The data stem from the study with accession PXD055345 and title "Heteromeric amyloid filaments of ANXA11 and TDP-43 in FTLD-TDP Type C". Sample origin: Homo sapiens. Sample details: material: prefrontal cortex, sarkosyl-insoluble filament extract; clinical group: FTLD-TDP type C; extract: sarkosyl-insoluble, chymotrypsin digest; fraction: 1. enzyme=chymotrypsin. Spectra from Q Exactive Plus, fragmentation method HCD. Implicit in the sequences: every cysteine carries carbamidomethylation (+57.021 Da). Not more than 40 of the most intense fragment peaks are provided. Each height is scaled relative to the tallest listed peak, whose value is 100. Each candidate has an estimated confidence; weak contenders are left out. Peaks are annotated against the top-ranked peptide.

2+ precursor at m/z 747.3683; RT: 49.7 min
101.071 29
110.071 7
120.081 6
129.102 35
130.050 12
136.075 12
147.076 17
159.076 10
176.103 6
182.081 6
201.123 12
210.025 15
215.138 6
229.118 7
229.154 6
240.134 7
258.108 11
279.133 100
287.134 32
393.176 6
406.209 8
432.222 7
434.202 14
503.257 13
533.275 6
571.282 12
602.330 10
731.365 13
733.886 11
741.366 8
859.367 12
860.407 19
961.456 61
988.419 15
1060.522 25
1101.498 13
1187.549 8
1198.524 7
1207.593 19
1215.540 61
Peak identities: immonium Q = 101.071, immonium F = 120.081, y1-NH3 = 130.050, y1 = 147.076, b2 = 159.076, int(VT) = 201.123, int(EV) = 229.118, y2-H2O = 258.108, b3 = 287.134, a4 = 406.209, y3 = 432.222, b4 = 434.202, y4 = 503.257, b5 = 533.275, y5 = 602.330, y6 = 731.365, y7 = 860.407, y8 = 961.456, y9 = 1060.522, y10 = 1207.593
Peptide candidates:
1. TGQFVTEEVAREQ (0.99)
Chemical formula: C63H100N18O24; Calculated mass: 1492.7158 Da; Cleavages seen: 10 of 12; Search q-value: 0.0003; Protein match: Saccharopine dehydrogenase-like oxidoreductase (SCCPDH, Q8NBX0); Location: 19-31; Precursor neutral mass: 1492.722 Da